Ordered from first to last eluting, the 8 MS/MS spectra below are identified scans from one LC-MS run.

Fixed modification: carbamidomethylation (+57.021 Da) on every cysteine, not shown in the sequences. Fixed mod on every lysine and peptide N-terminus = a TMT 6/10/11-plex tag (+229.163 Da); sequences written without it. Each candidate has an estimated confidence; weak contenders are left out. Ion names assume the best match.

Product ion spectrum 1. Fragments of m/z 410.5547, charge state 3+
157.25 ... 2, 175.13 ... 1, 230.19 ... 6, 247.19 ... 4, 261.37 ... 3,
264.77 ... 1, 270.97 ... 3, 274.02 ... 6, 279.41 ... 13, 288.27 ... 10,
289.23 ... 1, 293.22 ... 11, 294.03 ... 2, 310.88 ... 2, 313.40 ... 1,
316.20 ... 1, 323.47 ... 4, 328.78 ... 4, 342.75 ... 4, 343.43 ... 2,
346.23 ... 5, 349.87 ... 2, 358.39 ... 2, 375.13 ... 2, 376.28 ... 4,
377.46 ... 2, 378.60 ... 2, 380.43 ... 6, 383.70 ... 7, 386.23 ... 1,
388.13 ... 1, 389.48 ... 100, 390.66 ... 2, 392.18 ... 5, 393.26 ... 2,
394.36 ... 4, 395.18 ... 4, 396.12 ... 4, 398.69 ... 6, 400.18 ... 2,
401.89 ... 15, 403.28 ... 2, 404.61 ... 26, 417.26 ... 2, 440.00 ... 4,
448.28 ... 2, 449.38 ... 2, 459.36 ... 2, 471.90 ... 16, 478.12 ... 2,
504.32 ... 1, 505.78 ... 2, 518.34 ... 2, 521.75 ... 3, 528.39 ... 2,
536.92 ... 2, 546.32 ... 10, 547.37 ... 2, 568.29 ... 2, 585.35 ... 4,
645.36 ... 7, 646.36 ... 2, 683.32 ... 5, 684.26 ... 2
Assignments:
279.41 y7-H2O+++
288.27 y2
293.22 b3++
342.75 b4++
404.61 parent-H2O+++
417.26 y3
471.90 b6++
546.32 y4
547.37 y4 iso1
585.35 b3
645.36 y5
646.36 y5 iso1
Candidates, best first:
1. M(+15.99)AHVEELR | confident, 99%
Species: Homo sapiens

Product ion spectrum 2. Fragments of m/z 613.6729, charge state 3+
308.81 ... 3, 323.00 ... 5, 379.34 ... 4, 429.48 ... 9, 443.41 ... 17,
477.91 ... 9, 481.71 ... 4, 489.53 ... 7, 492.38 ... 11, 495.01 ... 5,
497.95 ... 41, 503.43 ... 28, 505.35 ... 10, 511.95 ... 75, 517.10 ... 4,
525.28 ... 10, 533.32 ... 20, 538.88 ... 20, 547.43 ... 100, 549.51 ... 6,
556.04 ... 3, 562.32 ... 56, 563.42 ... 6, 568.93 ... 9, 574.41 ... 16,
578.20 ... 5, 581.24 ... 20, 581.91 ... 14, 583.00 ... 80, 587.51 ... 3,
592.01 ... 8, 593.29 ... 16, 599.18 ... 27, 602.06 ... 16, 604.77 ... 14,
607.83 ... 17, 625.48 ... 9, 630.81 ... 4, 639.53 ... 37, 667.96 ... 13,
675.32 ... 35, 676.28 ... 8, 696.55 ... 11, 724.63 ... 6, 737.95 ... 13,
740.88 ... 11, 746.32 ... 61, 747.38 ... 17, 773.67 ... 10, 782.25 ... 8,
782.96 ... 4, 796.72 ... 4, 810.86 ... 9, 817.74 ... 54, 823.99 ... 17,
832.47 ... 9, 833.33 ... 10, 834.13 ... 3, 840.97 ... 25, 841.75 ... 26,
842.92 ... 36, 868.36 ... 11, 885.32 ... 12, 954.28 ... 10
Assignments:
379.34 b4++
443.41 b5++
477.91 y10++
505.35 y5
511.95 b6++
547.43 b7++
562.32 y6
563.42 y6 iso1
583.00 b8++
607.83 parent-H2O+++
639.53 b9++
667.96 b10++
675.32 y7
676.28 y7 iso1
696.55 b11++
737.95 b12-H2O++
740.88 y14++
746.32 y8
747.38 y8 iso1
823.99 b14-H2O++
833.33 b14++
868.36 b5-NH3
885.32 b5
Candidates, best first:
1. ERELQHAALGGTATR | confident, 99%
Species: Homo sapiens

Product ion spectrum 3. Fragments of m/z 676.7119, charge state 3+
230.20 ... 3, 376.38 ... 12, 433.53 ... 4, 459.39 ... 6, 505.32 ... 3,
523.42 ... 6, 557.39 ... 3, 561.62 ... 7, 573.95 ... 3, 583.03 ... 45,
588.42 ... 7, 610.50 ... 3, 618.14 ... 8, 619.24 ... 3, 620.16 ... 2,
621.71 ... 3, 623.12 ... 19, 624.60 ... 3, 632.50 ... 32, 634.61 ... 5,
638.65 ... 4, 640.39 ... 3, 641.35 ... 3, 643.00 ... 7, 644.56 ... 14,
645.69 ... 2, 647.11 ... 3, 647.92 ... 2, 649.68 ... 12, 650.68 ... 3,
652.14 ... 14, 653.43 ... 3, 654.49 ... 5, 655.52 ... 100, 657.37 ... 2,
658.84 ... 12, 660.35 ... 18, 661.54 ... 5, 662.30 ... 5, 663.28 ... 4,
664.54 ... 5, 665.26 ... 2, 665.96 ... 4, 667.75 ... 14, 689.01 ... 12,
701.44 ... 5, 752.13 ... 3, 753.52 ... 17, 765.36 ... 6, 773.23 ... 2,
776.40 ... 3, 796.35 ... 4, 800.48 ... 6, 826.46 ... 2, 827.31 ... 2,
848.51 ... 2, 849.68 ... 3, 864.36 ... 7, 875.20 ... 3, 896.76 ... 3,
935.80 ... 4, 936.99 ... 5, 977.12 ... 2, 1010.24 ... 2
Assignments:
376.38 y1
583.03 b9++
632.50 b10++
652.14 y3
689.01 b11++
753.52 b12++
864.36 y5
Candidates, best first:
1. RLGFATSSDVIEM(+15.99)K | confident, 99%
Species: Homo sapiens

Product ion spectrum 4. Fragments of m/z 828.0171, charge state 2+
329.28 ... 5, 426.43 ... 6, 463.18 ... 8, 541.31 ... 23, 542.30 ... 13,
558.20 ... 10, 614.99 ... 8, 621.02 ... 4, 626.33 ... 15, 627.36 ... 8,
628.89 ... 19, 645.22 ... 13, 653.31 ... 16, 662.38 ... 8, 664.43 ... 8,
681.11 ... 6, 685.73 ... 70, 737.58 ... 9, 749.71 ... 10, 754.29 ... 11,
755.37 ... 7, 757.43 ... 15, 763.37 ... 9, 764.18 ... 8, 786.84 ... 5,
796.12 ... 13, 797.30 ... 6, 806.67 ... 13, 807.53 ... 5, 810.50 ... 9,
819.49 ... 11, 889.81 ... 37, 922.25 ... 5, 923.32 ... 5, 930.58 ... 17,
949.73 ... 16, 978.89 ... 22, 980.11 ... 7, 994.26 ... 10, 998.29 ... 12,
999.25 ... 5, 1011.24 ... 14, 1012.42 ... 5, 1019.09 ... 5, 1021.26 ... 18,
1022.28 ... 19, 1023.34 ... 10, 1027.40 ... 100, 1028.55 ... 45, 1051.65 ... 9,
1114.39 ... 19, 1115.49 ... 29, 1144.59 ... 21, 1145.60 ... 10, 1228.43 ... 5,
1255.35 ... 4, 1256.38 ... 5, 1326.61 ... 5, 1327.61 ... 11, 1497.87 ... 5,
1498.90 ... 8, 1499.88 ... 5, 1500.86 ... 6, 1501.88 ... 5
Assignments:
329.28 y3
541.31 y5
757.43 b3
1114.39 b6
1326.61 b8
Candidates, best first:
1. KAVELDLVPGR | probable, 90%
Species: Homo sapiens

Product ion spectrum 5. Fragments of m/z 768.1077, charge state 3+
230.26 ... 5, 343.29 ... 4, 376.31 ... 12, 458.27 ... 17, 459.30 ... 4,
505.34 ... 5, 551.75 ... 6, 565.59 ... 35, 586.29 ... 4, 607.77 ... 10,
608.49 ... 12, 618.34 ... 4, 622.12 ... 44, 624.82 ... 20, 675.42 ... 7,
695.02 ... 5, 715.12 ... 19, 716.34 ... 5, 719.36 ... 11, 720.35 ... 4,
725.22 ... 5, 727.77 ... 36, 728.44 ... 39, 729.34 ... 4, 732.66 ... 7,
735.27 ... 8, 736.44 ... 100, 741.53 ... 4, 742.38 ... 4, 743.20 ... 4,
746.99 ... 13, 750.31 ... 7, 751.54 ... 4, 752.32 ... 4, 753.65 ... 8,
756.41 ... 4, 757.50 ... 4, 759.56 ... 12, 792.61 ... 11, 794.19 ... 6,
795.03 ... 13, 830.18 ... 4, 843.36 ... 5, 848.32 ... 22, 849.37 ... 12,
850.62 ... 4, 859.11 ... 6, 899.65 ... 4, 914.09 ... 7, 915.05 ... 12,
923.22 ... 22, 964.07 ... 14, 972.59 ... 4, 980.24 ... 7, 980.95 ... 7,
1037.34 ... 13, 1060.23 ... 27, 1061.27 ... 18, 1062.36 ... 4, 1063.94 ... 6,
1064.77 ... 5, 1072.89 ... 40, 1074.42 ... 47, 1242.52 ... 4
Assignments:
343.29 b1
376.31 y1
458.27 b2
459.30 b2 iso1
505.34 y2
565.59 b6++
586.29 b3
618.34 y3
622.12 b7++
715.12 b4
719.36 y4
720.35 y4 iso1
727.77 b9++
792.61 b10++
848.32 y5
849.37 y5 iso1
859.11 y11++
899.65 b12++
923.22 y12++
964.07 b13++
1060.23 y7
1061.27 y7 iso1
1242.52 b7
Candidates, best first:
1. IDQEGKIPDETLEK | confident, 99%
Species: Homo sapiens

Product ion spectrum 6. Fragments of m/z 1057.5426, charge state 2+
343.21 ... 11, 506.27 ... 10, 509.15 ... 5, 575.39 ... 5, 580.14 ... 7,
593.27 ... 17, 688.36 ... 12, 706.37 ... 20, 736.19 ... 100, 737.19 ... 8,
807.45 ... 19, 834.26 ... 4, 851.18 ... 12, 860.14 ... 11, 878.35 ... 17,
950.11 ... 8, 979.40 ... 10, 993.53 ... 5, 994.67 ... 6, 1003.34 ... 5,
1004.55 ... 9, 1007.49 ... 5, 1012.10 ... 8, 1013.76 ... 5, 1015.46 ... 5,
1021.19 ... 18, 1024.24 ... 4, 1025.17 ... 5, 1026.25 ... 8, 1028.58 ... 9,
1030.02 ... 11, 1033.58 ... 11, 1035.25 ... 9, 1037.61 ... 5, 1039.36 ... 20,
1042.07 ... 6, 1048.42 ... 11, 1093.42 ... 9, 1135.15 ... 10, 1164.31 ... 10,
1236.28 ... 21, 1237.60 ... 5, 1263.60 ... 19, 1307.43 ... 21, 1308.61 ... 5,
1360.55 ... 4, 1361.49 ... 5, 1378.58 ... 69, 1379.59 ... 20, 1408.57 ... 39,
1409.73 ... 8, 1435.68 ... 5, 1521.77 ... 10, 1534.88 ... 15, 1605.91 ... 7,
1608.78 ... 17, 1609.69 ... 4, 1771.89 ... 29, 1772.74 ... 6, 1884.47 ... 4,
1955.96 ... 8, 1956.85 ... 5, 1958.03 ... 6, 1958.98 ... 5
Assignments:
343.21 b1
506.27 b2
509.15 y4
575.39 b3-H2O
580.14 y5
593.27 b3
688.36 b4-H2O
706.37 b4
736.19 y7
737.19 y7 iso1
807.45 b5
834.26 y8-NH3
851.18 y8
878.35 b6
979.40 b7
1003.34 y10-H2O
1021.19 y10
1048.42 parent-H2O++
1093.42 b8
1135.15 y11
1164.31 b9
1236.28 y12
1263.60 b10
1307.43 y13
1308.61 y13 iso1
1360.55 b11-H2O
1361.49 b11-NH3
1378.58 b11
1379.59 b11 iso1
1408.57 y14
1409.73 y14 iso1
1435.68 b12
1521.77 y15
1534.88 b13
1605.91 b14
1608.78 y16
1609.69 y16 iso1
1771.89 y17
1772.74 y17 iso1
Candidates, best first:
1. IYSITATNAVDGVASSCR | confident, 99%
Species: Homo sapiens

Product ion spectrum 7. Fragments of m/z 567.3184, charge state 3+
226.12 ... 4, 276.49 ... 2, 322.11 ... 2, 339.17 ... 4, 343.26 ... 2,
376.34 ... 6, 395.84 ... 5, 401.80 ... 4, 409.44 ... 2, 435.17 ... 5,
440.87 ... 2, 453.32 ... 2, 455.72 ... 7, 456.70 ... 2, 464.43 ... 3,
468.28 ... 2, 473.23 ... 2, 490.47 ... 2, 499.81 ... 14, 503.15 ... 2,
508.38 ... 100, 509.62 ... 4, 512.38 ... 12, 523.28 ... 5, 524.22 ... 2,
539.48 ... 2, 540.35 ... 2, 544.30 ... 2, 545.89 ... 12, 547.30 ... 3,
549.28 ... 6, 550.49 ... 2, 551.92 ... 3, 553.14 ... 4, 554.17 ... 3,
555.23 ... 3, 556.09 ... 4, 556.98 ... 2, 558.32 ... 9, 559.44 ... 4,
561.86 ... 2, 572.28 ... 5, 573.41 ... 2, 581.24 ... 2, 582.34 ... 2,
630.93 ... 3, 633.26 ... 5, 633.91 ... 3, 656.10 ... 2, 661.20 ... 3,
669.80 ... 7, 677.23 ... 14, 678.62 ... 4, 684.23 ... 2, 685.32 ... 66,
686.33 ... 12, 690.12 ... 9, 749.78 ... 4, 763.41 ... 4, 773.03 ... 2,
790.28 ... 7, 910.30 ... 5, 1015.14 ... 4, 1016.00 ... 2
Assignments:
435.17 y3
455.72 b6++
499.81 y8-NH3++
508.38 y8++
512.38 b7++
572.28 b3
573.41 b3 iso1
633.26 b9++
677.23 y5
685.32 b4
686.33 b4 iso1
690.12 b10++
763.41 b11++
790.28 y6
Candidates, best first:
1. NVEIPQLNQLM(+15.99)R | confident, 99%
Species: Homo sapiens

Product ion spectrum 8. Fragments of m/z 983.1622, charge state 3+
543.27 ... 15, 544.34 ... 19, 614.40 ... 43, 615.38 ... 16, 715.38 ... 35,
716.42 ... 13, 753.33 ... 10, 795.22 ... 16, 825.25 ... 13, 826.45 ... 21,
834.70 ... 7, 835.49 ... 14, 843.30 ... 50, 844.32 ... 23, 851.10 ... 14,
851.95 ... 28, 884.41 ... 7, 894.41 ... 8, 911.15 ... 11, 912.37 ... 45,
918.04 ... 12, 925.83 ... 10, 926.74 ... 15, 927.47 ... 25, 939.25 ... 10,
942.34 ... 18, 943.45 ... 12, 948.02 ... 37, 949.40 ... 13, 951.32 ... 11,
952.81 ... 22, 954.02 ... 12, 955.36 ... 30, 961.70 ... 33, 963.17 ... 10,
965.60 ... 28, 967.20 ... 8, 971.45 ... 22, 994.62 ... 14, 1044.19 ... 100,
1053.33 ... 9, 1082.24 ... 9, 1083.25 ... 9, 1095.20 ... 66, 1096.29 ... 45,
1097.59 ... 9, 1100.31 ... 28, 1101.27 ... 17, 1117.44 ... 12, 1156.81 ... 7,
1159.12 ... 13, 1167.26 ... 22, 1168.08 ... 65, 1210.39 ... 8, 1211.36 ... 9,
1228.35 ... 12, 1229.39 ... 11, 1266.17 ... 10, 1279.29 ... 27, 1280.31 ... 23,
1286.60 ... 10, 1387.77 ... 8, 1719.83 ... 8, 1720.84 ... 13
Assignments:
614.40 y12++ or y6
715.38 y7
716.42 y7 iso1
825.25 y8-H2O
834.70 y16++
843.30 y8
844.32 y8 iso1
926.74 y18++
942.34 y9
943.45 y9 iso1
948.02 b6
952.81 b15++
1053.33 b17++
1095.20 b7
1096.29 b7 iso1
1100.31 y11
1101.27 y11 iso1
1167.26 b19++
1228.35 y12
1229.39 y12 iso1
1279.29 b9
1280.31 b9 iso1
Candidates, best first:
1. DQVSCEFPSPETIQGTVQTPVTAAR | probable, 90%
Species: Homo sapiens

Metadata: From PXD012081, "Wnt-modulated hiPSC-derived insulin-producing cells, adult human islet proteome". Origin (species): Homo sapiens. Experimental condition: run type: fraction series; material: hiPSC-derived pancreatic endocrine cells and adult pancreatic islets (mixed in TMT pool); extract: basic pH reversed-phase peptide fraction. Digestion was done with trypsin. The instrument in this experiment was Orbitrap Fusion; ions were fragmented by CID. MS2 resolution: low (0.5 m/z tolerance).